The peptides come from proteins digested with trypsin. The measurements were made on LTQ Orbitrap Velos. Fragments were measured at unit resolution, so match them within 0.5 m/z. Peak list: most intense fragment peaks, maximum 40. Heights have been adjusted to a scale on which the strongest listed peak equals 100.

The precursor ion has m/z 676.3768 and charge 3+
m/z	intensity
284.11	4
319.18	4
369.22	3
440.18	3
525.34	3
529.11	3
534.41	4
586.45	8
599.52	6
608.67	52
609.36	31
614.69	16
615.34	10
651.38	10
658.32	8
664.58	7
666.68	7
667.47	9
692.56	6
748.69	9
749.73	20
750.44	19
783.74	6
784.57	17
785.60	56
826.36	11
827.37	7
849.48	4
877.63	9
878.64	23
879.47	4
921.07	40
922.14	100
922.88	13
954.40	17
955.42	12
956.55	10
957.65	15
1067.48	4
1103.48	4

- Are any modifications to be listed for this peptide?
  Yes. Reportable: a heavy SILAC label on K20.

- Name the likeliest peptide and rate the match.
  IASWADLVNAHVVPGSGVVK[Label:13C(6)15N(2)]
Probability: 0.99

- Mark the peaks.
  922.14 is y18++ | 785.60 is y16++ | 878.64 is y17++ or b18-H2O++ | 749.73 is y15++ | 750.44 is y8 | 957.65 is y19++ | 615.34 is y18+++ | 651.38 is y7 | 586.45 is y12++ | 692.56 is y14++ | 849.48 is y9 | 440.18 is b4-H2O

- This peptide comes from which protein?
  Uridine 5'-monophosphate synthase (UMPS, P11172), residues 333 to 352.